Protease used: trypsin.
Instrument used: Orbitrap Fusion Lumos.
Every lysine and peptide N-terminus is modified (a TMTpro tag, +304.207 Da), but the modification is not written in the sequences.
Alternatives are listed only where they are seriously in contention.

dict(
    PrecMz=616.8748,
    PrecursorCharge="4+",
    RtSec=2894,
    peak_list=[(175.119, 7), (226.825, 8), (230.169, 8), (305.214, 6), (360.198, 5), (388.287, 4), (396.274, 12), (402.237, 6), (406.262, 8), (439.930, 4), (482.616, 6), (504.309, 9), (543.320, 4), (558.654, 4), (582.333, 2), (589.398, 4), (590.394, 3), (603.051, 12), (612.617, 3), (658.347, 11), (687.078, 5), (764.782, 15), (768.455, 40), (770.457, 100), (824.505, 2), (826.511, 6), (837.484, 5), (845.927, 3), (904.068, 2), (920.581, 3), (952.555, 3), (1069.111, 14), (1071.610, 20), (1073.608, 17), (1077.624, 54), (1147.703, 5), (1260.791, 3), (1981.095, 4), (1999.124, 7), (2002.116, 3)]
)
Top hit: THDNKLQVEAIKR (99%)
Modifications: only the fixed ones
Elemental formula: C90[13C]21H189N25[15N]6O30
Error: -1.7 ppm
Matched intensity: 26%
Cleavages seen: 10 of 12
Order not fixed by the main ion series: N4-K5, I11-K12
Explained peaks: 175.119 y1 | 305.214 intact tag | 396.274 y4^2 | 402.237 b5^3 | 406.262 b1 | 439.930 b6^3 | 482.616 b7^3 | 543.320 b2 | 558.654 b9^3 | 582.333 b10^3 | 590.394 y2-17 | 603.051 y10^3 | 612.617 precursor-17^4 | 658.347 b3 | 687.078 y12^3 | 837.484 b9^2 | 904.068 y10^2 | 920.581 y5 | 1147.703 y7 | 1260.791 y8